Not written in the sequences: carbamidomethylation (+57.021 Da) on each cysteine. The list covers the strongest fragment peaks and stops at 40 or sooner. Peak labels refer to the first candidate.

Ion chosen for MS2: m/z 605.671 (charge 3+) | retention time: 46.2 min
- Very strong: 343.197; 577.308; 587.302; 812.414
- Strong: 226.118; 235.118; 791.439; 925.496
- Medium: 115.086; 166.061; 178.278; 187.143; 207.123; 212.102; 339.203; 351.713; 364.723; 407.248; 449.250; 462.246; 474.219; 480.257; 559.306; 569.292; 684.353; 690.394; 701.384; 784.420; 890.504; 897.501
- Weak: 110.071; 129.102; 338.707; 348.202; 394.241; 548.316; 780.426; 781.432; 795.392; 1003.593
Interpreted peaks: 343.197 = y3, 480.257 = y4, 577.308 = y5, 690.394 = y6, 791.439 = y7, 890.504 = y8, 1003.593 = y9, 474.219 = b4, 587.302 = b5, 684.353 = b6, 812.414 = b7, 925.496 = b8, 462.246 = y4-H2O, 784.420 = y14-H2O(2+), 569.292 = b5-H2O, 795.392 = b7-NH3, 559.306 = a5, 897.501 = a8, 207.123 = internal PH-CO, 212.102 = internal PN, 226.118 = internal PQ, 235.118 = internal PH, 339.203 = internal LPQ, 348.202 = internal LPH, 449.250 = internal TLPH, 110.071 = H immonium
Rank 1: KTDELPQLVTLPHPNL
Reliability: secure
PTMs: none | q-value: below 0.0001 | Precursor neutral mass: 1813.991 Da

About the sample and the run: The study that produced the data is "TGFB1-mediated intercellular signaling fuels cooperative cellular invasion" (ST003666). The biological material was derived from Homo sapiens. Conditions of this sample: material: conditioned medium; strain: leader subpopulation. Proteins were digested with trypsin. These are HCD spectra acquired on Thermo Orbitrap Fusion Lumos Tribrid.